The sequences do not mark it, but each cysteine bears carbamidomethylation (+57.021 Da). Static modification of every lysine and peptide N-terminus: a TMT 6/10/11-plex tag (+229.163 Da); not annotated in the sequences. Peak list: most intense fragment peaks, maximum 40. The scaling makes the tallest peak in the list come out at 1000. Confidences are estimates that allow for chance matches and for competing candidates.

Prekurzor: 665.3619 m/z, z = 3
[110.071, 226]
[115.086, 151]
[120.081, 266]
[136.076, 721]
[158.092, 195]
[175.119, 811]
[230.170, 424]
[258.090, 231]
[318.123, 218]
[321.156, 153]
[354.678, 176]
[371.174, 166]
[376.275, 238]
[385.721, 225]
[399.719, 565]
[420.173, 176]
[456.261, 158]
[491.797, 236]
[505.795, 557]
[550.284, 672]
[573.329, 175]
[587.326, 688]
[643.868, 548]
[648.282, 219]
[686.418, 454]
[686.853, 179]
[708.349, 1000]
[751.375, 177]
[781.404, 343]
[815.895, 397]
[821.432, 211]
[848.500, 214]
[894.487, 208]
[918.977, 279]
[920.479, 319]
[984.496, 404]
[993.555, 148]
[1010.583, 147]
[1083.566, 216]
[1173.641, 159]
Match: GPREEIVYLPCIYR
How sure: good
Alternatives: none close
Modified residues: only the fixed ones
Chemical formula: C88[13C]4H145N22[15N]O24S
Calculated mass: 1993.0658 Da
Precursor error: -1.0 ppm
Cleavages seen: 6 of 13
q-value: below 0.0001
Precursor neutral mass: 1993.064 Da
Residues whose order the peaks leave open: G1-E5, P10-Y13
Fragment ions:
[110.071, 226] [n/a]
[115.086, 151] [n/a]
[120.081, 266] [n/a]
[136.076, 721] [Y immonium]
[158.092, 195] [y1-NH3]
[175.119, 811] [y1]
[230.170, 424] [intact tag]
[258.090, 231] [internal PC]
[318.123, 218] [n/a]
[321.156, 153] [y2-NH3]
[354.678, 176] [y5++]
[371.174, 166] [internal LPC]
[376.275, 238] [n/a]
[385.721, 225] [n/a]
[399.719, 565] [b5++]
[420.173, 176] [n/a]
[456.261, 158] [b6++]
[491.797, 236] [n/a]
[505.795, 557] [b7++]
[550.284, 672] [n/a]
[573.329, 175] [n/a]
[587.326, 688] [b8++]
[643.868, 548] [b9++]
[648.282, 219] [n/a]
[686.418, 454] [n/a]
[686.853, 179] [n/a]
[708.349, 1000] [y5]
[751.375, 177] [n/a]
[781.404, 343] [b5-NH3]
[815.895, 397] [n/a]
[821.432, 211] [y6]
[848.500, 214] [n/a]
[894.487, 208] [b6-NH3]
[918.977, 279] [n/a]
[920.479, 319] [n/a]
[984.496, 404] [y7]
[993.555, 148] [b7-NH3]
[1010.583, 147] [b7]
[1083.566, 216] [y8]
[1173.641, 159] [b8]

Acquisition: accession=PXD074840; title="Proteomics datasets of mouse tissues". The sample is from Mus musculus. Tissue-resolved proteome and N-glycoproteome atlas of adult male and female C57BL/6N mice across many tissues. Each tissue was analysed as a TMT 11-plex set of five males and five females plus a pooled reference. Recorded for this sample: strain: C57BL/6N; sex: male and female mixed in TMT set. The peptides result from digestion with trypsin. MS/MS on Orbitrap Exploris 240, fragmentation by HCD.